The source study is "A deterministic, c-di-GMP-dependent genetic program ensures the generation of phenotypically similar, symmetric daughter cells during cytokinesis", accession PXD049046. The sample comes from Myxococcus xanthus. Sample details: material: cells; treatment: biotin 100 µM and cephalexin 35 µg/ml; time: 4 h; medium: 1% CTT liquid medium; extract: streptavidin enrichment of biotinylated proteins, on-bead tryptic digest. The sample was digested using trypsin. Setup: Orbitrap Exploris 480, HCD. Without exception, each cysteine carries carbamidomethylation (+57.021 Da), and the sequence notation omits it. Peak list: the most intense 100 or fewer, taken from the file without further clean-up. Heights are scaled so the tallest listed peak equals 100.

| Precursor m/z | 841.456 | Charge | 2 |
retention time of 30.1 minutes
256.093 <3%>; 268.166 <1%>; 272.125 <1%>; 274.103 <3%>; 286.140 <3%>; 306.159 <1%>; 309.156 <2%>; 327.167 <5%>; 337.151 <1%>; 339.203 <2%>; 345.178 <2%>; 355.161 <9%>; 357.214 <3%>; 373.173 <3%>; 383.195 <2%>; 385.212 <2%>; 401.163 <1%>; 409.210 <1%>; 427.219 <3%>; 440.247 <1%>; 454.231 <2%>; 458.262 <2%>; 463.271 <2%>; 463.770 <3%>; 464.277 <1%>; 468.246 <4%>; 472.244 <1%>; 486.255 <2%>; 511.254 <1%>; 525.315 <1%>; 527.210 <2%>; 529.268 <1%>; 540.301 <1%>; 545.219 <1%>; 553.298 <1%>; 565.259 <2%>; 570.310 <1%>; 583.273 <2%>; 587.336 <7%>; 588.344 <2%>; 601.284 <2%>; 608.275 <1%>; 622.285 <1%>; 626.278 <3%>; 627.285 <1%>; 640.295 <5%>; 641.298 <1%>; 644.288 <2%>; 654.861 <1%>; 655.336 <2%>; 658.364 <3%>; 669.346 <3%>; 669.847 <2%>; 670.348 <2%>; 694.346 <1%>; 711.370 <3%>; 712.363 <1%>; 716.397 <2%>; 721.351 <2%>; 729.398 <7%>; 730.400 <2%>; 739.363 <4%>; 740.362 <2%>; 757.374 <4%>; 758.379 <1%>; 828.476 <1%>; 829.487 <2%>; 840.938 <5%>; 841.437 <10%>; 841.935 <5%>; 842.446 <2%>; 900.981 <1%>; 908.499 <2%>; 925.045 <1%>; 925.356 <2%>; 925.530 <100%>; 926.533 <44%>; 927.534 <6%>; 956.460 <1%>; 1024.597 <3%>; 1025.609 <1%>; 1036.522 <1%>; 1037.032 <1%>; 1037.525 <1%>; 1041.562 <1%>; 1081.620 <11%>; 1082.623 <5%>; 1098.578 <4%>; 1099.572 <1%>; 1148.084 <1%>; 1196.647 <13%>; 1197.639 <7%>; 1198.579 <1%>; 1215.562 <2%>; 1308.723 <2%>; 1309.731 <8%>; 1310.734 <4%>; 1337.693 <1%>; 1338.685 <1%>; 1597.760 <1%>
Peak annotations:
ion	m/z
y2	306.159
y5	587.336
y8	828.476
y9	925.530
y9++	463.271
y10	1024.597
y11	1081.620
y12	1196.647
y13	1309.731
b3	274.103
b4	373.173
b5	486.255
b6	601.284
b8	757.374
y5-NH3	570.310
y9-NH3	908.499
b3-H2O	256.093
b4-H2O	355.161
b5-H2O	468.246
b6-H2O	583.273
b7-H2O	640.295
b8-H2O	739.363
a4	345.178
a5	458.262
int. PVA	268.166
int. DGV	272.125
int. PVAA	339.203
int. GSVL	357.214
y5 isotope	588.344
b7-H2O isotope	641.298
b8-H2O isotope	740.362
b8 isotope	758.379
y10 isotope	1025.609
y11 isotope	1082.623
y12 isotope	1197.639
y13 isotope	1310.734
Matches:
1) EGSVLDGVPVAAPALMR (90%)
Mods: none | Theoretical neutral mass: 1680.8869 Da | Bonds covered: 9 of 16 | Precursor neutral mass: 1680.897 Da
Probably co-isolated: DIGYIEAHGTGTPLGDPIEVEALR (3+), giving b3 286.140, y6 716.397, y8 926.533, y9 1041.562, y10 1098.578, b12 1215.562, y12 1308.723, b16 1597.760